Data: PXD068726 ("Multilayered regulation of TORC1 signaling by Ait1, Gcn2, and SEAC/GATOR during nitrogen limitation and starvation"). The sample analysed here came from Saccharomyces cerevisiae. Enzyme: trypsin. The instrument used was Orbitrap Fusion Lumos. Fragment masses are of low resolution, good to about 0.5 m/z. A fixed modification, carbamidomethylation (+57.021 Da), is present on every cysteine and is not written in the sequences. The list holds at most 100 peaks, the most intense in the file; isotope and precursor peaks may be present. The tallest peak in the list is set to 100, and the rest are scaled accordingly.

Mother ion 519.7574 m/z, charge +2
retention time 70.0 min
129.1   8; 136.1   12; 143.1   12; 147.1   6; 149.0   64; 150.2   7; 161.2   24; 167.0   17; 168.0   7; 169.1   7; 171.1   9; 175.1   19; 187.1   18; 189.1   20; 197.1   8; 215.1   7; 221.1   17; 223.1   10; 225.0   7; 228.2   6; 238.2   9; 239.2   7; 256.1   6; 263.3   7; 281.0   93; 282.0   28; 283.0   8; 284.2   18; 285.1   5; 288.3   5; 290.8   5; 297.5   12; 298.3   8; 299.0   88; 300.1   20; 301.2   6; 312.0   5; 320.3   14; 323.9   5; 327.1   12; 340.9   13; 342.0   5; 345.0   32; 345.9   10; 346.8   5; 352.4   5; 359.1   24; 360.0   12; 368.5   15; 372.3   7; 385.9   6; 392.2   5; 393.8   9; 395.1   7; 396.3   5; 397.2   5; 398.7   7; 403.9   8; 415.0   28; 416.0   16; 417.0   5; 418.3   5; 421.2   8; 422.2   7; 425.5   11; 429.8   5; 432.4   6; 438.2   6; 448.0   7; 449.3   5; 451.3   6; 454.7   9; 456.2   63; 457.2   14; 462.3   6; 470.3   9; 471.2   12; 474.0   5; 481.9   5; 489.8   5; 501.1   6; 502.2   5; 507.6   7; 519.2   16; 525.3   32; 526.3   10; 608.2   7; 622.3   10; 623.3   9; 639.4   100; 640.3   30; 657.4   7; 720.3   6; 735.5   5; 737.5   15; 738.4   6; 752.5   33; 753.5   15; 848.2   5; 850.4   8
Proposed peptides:
  STINS(+79.97)PAIR (secure, 99%)
Modified residues: phosphorylation on S5
Mass error: +9.2 ppm
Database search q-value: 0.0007
Protein: Inner centromere protein SLI15 (SLI15, P38283)
Residues: 276-284
Observed mass: 1037.500 Da
Residues the ladder does not order: S1-T2, N4-S5
Fragment assignments:
  175.1 y1+ +R
  288.3 y2+ +I
  359.1 y3+ +A
  456.2 y4+ +P
  737.5 y6+ +NS(+79.97)
  850.4 y7+ +I
  189.1 b2+ +ST
  525.3 y5-H3PO4+
  639.4 y6-H3PO4+
  720.3 y6-NH3+
  752.5 y7-H3PO4+
  171.1 b2-H2O+
  284.2 b3-H2O+
  161.2 a2+
  457.2 y4+ isotope
  526.3 y5-H3PO4+ isotope
  640.3 y6-H3PO4+ isotope
  738.4 y6+ isotope
  753.5 y7-H3PO4+ isotope